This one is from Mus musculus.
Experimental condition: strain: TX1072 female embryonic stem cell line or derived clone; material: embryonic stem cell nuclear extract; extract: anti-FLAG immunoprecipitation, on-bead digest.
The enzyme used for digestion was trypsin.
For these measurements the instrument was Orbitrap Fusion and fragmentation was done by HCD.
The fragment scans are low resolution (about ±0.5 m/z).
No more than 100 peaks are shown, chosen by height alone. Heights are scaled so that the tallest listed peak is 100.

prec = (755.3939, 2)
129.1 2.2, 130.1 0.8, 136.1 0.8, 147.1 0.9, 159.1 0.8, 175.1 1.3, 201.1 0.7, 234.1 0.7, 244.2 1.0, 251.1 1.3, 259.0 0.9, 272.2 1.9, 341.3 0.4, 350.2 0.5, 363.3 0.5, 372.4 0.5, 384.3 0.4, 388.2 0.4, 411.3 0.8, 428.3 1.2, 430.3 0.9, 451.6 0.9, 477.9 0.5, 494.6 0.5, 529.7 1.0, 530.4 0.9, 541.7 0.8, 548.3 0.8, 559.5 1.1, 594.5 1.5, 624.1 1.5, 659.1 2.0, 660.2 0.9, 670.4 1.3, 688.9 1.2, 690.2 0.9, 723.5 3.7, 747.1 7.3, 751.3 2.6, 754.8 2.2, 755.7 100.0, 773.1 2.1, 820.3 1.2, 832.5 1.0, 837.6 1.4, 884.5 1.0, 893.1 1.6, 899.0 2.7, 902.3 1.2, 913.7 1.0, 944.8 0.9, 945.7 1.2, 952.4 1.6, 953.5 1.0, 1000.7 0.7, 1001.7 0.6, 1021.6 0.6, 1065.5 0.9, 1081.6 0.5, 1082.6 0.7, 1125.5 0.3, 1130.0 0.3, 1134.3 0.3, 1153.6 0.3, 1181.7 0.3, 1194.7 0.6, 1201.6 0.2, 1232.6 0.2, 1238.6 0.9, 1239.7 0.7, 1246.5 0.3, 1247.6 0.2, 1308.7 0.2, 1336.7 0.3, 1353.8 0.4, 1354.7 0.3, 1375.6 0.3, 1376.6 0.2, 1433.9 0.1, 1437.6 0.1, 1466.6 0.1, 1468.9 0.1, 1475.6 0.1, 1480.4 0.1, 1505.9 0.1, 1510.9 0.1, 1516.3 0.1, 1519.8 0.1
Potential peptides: {"LGQELCGMLHRPR": "99%"}
Monoisotopic mass: 1508.7704 Da
Mass error: +1.9 ppm
Backbone bonds with an ion: 5 of 12
Neutral mass: 1508.773 Da
Residues the ladder does not order: L1-G2, Q3-E4, L5-M8, L9-R11
Ion assignments: 272.2 is y2 | 175.1 is y1 | 670.4 is y11++ | 832.5 is b8 | 1238.6 is b11 | 548.3 is y4-NH3 | 1082.6 is y9 | 1239.7 is b11 isotope | 1194.7 is y10-NH3